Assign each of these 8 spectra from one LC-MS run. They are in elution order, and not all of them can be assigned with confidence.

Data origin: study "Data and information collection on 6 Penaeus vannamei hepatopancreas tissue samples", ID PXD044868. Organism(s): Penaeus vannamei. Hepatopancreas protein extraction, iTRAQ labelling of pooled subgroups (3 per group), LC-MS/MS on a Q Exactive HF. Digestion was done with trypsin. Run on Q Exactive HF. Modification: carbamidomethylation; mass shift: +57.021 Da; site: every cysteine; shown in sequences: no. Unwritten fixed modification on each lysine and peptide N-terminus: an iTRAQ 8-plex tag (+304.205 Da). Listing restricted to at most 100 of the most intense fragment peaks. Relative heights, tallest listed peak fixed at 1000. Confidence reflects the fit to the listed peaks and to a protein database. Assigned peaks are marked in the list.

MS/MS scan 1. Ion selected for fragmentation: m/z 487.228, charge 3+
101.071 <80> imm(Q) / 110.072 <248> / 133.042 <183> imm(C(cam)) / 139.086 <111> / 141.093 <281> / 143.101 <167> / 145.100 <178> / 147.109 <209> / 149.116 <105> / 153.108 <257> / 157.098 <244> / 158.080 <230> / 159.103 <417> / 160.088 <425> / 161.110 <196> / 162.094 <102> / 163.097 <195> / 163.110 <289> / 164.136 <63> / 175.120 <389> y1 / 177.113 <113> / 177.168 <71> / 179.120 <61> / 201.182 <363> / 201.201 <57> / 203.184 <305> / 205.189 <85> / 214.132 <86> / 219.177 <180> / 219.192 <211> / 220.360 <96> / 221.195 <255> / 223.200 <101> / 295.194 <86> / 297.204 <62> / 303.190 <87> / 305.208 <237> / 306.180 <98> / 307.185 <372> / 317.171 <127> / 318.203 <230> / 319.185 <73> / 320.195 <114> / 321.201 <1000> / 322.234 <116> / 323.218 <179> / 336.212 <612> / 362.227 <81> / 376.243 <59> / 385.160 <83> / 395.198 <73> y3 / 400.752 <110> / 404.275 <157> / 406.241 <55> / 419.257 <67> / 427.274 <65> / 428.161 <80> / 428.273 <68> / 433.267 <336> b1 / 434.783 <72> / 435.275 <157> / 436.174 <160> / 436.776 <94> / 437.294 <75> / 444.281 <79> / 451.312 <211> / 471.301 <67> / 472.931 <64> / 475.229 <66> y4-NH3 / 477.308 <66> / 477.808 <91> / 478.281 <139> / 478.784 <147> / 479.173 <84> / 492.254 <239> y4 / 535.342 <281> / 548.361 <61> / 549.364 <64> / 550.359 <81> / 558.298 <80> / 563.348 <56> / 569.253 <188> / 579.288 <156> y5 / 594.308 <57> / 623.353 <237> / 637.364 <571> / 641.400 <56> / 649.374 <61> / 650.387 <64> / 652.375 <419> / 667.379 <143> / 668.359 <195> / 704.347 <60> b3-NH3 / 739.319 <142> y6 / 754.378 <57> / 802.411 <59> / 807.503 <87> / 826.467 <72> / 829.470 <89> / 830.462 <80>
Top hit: QCQCSPGYR
How sure: probable
Could also be: none found

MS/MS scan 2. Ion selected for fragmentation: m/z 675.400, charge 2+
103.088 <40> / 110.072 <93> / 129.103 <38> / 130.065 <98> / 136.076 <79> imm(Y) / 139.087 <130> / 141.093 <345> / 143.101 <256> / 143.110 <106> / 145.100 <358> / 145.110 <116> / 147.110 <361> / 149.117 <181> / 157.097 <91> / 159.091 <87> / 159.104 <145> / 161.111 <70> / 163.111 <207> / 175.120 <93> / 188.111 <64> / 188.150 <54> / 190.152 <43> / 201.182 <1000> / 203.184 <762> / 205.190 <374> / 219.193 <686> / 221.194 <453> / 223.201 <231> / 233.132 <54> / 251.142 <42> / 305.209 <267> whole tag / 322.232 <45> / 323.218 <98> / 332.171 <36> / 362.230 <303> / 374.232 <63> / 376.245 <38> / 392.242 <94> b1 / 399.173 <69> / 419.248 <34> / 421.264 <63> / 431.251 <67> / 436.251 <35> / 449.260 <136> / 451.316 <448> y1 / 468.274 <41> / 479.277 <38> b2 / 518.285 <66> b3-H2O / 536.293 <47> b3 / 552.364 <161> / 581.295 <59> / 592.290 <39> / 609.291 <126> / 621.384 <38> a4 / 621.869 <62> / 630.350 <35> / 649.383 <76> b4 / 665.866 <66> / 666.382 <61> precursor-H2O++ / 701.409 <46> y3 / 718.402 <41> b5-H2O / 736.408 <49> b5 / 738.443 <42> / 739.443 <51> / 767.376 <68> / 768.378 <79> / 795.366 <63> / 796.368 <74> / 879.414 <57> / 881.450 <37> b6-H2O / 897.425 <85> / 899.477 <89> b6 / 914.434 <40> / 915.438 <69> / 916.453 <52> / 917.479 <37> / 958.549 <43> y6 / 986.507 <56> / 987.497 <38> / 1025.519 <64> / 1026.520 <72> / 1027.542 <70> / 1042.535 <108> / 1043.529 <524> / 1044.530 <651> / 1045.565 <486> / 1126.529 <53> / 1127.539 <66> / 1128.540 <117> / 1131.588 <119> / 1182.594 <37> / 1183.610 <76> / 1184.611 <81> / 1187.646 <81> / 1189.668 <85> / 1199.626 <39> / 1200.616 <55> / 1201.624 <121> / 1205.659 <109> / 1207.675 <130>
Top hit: SSGLSYK
How sure: probable
Could also be: none found

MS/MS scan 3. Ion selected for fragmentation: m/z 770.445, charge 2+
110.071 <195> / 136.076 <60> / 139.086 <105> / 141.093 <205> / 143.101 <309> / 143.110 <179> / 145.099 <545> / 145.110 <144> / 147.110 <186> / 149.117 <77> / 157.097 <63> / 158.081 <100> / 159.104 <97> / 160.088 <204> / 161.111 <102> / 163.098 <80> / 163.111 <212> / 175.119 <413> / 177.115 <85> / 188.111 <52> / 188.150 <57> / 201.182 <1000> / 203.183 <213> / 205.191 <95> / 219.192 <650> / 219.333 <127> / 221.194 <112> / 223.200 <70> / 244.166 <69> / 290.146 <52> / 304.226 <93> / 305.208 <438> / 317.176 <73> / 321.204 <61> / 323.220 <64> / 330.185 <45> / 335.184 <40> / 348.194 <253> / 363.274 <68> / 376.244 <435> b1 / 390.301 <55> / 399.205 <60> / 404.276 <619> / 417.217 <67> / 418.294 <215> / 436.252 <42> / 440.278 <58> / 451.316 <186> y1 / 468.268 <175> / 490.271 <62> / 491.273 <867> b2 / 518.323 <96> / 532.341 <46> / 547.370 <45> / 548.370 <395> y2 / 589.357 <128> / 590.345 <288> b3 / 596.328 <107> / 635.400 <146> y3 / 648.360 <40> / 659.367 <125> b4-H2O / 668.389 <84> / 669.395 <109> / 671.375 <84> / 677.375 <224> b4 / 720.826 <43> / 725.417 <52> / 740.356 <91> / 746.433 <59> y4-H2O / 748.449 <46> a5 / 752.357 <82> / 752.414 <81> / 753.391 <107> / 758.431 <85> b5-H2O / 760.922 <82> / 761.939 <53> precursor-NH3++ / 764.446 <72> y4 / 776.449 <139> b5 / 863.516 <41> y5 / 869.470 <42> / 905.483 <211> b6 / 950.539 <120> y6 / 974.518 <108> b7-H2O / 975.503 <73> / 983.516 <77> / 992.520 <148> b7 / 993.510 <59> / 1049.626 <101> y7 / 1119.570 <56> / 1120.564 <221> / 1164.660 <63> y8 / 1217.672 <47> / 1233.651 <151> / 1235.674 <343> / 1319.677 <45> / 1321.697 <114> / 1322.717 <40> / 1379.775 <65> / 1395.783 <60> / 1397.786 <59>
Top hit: ADVSVESPK
How sure: secure
Could also be: none found

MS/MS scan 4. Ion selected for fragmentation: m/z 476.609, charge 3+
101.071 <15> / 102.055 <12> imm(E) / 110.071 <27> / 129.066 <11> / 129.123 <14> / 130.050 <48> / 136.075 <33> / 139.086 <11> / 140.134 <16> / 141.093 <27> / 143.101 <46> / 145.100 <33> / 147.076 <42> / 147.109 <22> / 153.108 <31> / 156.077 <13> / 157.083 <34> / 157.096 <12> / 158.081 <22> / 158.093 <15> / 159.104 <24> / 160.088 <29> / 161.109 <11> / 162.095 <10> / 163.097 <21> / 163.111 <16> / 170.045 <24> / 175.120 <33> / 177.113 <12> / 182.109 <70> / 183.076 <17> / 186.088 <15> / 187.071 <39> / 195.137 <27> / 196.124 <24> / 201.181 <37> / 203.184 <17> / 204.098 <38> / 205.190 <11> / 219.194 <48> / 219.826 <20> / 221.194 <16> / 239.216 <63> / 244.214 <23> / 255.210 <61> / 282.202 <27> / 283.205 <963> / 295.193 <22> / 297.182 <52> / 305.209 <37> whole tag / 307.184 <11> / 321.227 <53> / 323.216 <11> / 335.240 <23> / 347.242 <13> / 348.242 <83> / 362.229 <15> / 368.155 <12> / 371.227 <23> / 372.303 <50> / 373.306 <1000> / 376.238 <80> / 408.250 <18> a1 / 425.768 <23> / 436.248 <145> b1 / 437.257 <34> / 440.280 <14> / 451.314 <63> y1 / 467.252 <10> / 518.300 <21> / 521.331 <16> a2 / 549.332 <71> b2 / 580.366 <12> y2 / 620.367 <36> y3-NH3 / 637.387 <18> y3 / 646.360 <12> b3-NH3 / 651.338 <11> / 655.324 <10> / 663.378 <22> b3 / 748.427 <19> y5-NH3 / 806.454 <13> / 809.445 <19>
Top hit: MINAGGEK
How sure: probable
Could also be: none found

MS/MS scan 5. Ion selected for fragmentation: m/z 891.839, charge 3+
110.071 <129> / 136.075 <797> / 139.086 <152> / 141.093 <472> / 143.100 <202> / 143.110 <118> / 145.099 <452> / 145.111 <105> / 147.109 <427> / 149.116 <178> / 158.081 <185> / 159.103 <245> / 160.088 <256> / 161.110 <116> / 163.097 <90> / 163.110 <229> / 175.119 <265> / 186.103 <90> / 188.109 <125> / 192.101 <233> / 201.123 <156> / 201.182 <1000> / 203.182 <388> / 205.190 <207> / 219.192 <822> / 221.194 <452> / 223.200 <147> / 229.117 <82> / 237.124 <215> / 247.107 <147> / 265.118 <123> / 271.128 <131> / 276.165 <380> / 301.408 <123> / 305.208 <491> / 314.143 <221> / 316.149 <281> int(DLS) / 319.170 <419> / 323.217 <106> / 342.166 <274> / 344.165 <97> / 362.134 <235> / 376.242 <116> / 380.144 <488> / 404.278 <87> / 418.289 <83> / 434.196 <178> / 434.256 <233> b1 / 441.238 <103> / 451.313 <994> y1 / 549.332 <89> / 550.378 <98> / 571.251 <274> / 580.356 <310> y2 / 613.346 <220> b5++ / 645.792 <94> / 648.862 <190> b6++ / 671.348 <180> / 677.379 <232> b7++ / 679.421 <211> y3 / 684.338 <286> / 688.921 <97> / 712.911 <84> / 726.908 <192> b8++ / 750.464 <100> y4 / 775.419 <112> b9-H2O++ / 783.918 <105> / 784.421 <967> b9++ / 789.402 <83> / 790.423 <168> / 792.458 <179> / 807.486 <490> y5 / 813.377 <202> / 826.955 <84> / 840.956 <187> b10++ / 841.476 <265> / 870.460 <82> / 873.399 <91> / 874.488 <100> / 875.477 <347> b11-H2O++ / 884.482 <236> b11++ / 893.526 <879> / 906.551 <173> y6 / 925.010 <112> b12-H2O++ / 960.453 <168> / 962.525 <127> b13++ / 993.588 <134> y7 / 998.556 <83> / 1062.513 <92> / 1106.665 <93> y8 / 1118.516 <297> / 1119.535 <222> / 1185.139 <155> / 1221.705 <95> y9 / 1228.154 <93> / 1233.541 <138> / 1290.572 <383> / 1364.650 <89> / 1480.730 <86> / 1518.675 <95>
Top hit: ETKEEAGVDLSVGAVEK
How sure: secure
Could also be: none found

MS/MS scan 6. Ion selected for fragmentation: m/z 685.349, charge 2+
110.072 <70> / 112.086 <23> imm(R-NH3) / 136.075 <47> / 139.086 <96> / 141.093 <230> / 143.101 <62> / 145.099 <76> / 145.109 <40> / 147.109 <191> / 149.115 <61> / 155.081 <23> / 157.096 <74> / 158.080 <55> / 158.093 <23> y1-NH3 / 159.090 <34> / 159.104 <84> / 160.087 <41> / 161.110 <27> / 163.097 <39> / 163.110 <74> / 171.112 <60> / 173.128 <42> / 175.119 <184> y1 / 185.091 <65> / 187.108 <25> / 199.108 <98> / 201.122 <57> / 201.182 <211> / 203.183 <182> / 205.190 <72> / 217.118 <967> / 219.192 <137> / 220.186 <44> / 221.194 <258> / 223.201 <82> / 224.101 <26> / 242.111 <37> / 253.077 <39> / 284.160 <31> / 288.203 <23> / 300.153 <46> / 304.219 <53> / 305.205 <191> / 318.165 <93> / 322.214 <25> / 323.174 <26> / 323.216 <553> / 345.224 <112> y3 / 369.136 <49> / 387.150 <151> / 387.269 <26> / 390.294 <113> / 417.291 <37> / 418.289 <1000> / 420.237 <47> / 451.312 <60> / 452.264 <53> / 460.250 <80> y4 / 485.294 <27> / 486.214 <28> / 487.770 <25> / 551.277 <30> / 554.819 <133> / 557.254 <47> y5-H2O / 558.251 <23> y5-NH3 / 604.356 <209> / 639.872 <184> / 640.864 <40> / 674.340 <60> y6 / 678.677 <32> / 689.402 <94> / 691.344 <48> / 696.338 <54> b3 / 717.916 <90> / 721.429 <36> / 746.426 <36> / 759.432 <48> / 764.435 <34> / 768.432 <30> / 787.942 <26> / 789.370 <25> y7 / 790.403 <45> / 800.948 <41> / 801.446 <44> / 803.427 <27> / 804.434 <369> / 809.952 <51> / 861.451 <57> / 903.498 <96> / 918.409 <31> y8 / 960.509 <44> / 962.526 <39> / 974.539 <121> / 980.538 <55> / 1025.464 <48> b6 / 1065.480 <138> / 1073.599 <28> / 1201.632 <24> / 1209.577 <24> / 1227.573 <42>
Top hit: FEDVDDVAR
How sure: probable
Could also be: none found

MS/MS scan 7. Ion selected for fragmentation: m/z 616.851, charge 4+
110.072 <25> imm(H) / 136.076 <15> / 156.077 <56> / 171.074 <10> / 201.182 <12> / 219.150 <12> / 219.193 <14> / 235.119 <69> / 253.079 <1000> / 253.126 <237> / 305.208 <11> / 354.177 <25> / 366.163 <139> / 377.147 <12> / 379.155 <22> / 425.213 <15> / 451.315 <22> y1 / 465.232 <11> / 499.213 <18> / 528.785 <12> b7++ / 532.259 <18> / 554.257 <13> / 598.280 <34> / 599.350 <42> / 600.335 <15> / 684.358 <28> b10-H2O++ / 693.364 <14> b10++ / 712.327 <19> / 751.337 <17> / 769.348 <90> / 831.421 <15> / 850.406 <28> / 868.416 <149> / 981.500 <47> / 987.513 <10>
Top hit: LSVHDEAVETILVSSEK
How sure: uncertain
Could also be: none found

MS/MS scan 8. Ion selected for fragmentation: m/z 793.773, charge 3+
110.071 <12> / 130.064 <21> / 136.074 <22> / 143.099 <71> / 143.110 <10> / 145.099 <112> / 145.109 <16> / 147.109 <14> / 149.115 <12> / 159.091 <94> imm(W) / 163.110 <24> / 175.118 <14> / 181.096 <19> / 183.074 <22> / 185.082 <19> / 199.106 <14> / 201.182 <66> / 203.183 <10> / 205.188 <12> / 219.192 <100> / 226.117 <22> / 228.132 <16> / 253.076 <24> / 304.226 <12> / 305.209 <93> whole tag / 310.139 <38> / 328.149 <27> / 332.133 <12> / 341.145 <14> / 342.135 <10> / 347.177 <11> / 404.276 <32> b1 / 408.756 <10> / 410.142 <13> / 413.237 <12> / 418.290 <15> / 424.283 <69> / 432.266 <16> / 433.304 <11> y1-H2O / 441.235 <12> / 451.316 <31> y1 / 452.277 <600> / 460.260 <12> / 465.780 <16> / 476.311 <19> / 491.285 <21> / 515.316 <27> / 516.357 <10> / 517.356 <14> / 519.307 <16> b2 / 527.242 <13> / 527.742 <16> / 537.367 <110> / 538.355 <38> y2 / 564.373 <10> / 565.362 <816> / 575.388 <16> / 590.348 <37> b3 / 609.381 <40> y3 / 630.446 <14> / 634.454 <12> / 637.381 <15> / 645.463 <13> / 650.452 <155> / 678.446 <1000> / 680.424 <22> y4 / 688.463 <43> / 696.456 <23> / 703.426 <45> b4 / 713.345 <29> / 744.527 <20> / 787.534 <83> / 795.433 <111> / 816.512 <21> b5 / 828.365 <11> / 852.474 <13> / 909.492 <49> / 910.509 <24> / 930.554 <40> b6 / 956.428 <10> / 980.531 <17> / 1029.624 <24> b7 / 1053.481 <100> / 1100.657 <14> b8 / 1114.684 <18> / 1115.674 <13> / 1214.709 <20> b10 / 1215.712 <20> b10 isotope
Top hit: VDAIINVAGGWAGGNAASK
How sure: probable
Could also be: none found